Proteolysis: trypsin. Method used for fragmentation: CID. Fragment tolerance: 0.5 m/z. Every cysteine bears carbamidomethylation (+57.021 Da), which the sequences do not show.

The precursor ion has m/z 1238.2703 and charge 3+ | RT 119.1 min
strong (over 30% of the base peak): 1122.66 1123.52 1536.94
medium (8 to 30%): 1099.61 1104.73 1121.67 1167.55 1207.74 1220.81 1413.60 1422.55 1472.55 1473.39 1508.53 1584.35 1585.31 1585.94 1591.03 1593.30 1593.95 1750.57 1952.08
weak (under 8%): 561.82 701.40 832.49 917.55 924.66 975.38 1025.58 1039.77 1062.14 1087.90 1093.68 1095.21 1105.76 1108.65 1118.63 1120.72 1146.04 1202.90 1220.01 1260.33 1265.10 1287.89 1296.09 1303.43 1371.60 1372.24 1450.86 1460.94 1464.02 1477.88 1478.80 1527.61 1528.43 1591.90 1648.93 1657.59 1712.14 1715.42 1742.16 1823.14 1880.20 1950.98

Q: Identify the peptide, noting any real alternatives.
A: NVADQIGATTHVGNVLSSDTFYNADPTFNDAWK[+8.0142]K[+8.0142] (0.99)

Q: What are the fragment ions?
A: [(924.66, "y7"), (1025.58, "y8"), (1122.66, "y9"), (1585.94, "y13"), (917.55, "y15^2"), (1062.14, "y18^2"), (1118.63, "y19^2"), (1303.43, "y23^2"), (1371.60, "y24^2"), (1472.55, "y26^2"), (1508.53, "y27^2"), (1536.94, "y28^2"), (1593.30, "y29^2"), (1657.59, "y30^2"), (1750.57, "y32^2"), (1167.55, "y32^3"), (1108.65, "b11"), (1207.74, "b12"), (1477.88, "b15"), (1591.03, "b16"), (1146.04, "b22^2"), (1296.09, "b25^2"), (1712.14, "b32^2"), (1104.73, "y9-H2O"), (1220.81, "y10-NH3"), (1584.35, "y29-H2O^2"), (1413.60, "y25-H2O^2 or y25-NH3^2"), (1422.55, "y25^2 or y12"), (1105.76, "y9-H2O iso1"), (1123.52, "y9 iso1"), (1478.80, "b15 iso1"), (1591.90, "b16 iso1")]